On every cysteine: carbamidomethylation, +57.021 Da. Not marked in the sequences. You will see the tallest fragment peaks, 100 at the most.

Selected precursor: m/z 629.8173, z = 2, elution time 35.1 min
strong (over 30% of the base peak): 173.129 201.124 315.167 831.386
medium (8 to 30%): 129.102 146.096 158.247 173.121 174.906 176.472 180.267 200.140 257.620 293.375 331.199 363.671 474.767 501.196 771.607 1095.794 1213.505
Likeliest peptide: TVNIPNSSDPSK (good)
Molecular formula: C52H87N15O21 | Monoisotopic mass: 1257.6201 Da | Intensity explained: 61% | Backbone bonds with an ion: 4 of 11 | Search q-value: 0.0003 | Taxon: Plasmodium berghei | Neutral mass: 1257.620 Da | Order not fixed by the main ion series: T1-V2, P5-D9, P10-K12
Peak annotations: y_1-H2O 129.10 | a_2 173.13 | b_2 201.12 | b_3 315.17 | y_3 331.20 | internal-PNSSD 501.20 | y_8 831.39

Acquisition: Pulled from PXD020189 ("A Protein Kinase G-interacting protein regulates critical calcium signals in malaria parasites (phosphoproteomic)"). Sample source (organism): Plasmodium berghei ANKA. Sample details: strain: ANKA. The digest was prepared with trypsin. The mass spectrometer used for acquisition was Orbitrap Fusion Lumos.